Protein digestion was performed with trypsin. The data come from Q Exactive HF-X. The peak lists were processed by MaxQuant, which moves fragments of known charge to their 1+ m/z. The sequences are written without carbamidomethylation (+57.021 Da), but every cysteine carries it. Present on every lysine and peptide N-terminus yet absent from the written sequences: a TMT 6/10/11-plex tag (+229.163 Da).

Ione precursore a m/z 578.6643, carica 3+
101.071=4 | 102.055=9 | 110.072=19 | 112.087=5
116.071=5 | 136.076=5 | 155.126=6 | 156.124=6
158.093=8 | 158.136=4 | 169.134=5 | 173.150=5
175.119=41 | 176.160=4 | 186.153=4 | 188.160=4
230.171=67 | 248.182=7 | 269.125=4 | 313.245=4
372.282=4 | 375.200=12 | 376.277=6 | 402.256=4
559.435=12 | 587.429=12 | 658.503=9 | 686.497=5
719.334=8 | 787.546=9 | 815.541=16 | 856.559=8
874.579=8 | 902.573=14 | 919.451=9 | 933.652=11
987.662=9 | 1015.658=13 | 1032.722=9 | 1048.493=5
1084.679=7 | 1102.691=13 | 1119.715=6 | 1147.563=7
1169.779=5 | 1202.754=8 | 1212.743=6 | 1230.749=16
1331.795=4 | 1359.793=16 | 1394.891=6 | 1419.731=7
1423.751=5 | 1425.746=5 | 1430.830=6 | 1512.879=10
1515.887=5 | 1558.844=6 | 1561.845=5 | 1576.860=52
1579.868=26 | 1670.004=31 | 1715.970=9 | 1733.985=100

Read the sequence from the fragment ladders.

Taking the precursor at m/z 578.6643 with its charge of 3+, we get a neutral mass of 1732.971 Da.

The y-ion series, read from the C-terminus, with a start of 19.018 (water plus a proton):
y1 175.119: +156.101 = R
y3 375.200: +200.081 = tentatively A + E, order unknown
y ion 719.334: +344.134 = residues left unassigned
y ion 919.451: +200.117 = tentatively L/I + S, or T + V, order unknown
y ion 1048.493: +129.042 = E
y ion 1147.563: +99.070 = V
From the final y ion to the full peptide (MH+): 586.42 = K(+229.16) with the terminal +229.16

b-ion ladder, read starting at the N-terminus, from a single proton (1.007):
b1 587.429: +586.422 = K(+229.16) with the terminal +229.16
b2 686.497: +99.068 = V
b3 815.541: +129.044 = E
b4 902.573: +87.032 = S
b5 1015.658: +113.085 = L/I
b6 1102.691: +87.033 = S
b7 1230.749: +128.058 = Q
b8 1359.793: +129.044 = E
b9 1430.830: +71.037 = A
Remainder from the last b ion to MH+ minus water: 285.14 = tentatively E + R, or V + W, order unknown

b 1430.830 plus y 175.119 differs from the neutral mass plus two protons by 129.04 = E

The matched sequence, KVESLSQEAER, has a theoretical mass of 1732.973 Da. The ladders do not distinguish L from I.

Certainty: 0.99
Fragment ions: immonium Q 101.071, immonium E 102.055, immonium R-NH3 112.087, y1-NH3 158.093, y1 175.119, whole tag 230.171, y3 375.200, a1 559.435, b1 587.429, a2 658.503, b2 686.497, y6 719.334, a3 787.546, b3 815.541, a4 874.579, b4 902.573, y8 919.451, a5 987.662, b5 1015.658, y9 1048.493, b6-H2O 1084.679, b6 1102.691, y10 1147.563, a7 1202.754, b7-H2O 1212.743, b7 1230.749, a8 1331.795, b8 1359.793, b9 1430.830, p 1733.985